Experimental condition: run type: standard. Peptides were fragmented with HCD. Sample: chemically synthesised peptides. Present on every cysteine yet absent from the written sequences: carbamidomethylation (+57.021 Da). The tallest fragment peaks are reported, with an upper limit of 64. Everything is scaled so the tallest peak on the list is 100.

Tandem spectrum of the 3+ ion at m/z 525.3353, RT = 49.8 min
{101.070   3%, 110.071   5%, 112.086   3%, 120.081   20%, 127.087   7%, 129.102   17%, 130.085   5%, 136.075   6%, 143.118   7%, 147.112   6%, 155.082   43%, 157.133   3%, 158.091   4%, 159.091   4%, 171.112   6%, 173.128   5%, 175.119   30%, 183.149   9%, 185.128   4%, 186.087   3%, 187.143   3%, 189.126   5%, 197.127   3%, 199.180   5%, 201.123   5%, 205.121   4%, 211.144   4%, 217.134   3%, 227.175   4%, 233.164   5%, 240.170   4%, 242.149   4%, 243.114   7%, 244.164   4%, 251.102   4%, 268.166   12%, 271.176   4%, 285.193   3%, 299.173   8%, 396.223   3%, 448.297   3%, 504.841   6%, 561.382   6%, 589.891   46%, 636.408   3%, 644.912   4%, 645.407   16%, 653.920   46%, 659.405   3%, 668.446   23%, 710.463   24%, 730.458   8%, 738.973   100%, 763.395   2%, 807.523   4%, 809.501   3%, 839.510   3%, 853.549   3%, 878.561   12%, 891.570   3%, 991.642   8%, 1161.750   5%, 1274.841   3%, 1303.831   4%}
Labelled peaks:
175.119 y1
668.446 y6
448.297 y8^2
504.841 y9^2
561.382 y10^2
589.891 y11^2
653.920 y12^2
710.463 y13^2
738.973 y14^2
155.082 b2
268.166 b3
396.223 b4
158.091 y1-NH3
271.176 y2-NH3
807.523 y7-NH3
878.561 y8-NH3
991.642 y9-NH3
1161.750 y11-NH3
645.407 y12-NH3^2
730.458 y14-NH3^2
127.087 a2
240.170 a3
143.118 internal GL-CO
157.133 internal LA-CO
171.112 internal GL
185.128 internal LA
186.087 internal QG
197.127 internal PV
199.180 internal LL-CO
227.175 internal LL
242.149 internal LQ
299.173 internal GLQ
101.070 imm(Q)
112.086 imm(R-NH3)
Peptide call: PGLQGLLARPVLALR
Match confidence: 99%
Other contenders: none close
Mods: none
Neutral mass: 1572.984 Da
Order taken from the database: A8-R9, P10-L14